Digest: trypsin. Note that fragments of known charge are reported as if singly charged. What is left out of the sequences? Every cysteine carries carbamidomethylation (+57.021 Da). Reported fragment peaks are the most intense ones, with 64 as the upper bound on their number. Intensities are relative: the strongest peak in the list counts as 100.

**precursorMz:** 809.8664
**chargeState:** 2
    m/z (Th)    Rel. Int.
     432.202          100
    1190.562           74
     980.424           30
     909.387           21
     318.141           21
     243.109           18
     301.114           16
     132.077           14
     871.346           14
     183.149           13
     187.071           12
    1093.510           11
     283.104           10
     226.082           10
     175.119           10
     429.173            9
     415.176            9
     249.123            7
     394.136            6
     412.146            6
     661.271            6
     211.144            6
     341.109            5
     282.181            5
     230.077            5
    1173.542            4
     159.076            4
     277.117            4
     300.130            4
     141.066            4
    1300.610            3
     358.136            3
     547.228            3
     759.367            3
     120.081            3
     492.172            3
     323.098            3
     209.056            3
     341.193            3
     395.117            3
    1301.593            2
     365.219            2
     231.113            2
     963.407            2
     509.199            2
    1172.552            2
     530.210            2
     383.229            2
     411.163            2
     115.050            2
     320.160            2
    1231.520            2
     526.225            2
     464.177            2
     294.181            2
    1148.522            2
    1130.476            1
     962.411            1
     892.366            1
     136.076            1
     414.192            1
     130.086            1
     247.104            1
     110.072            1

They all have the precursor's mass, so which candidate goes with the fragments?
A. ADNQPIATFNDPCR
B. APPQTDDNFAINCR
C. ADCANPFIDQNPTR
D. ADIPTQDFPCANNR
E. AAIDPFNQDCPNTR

A; ADNQPIATFNDPCR. Count of matched b and y ions: 12 for A, 1 for B, 2 for C, 2 for D and 1 for E.

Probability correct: 0.99
Fragment matches: 432.202 y3+, 1190.562 y10+, 980.424 y8+, 909.387 y7+, 243.109 internal NQ, 301.114 b3+, 183.149 internal PI-CO, 187.071 b2+, 1093.510 y9+, 283.104 b3-H2O+, 175.119 y1+, 429.173 b4+, 415.176 y3-NH3+, 249.123 internal TF, 412.146 b4-NH3+, 661.271 y5+, 211.144 internal PI, 282.181 internal PIA, 230.077 internal DN, 1173.542 y10-NH3+, 159.076 a2+, 1300.610 y11-H2O+, 358.136 internal DNQ, 547.228 y4+, 120.081 imm(F), 1301.593 y11-NH3+, 231.113 internal TF-H2O, 963.407 y8-NH3+, 509.199 b5-NH3+, 1172.552 y10-H2O+, 383.229 internal PIAT, 411.163 b4-H2O+, 320.160 internal ATF, 526.225 b5+, 962.411 y8-H2O+, 892.366 y7-NH3+, 414.192 y3-H2O+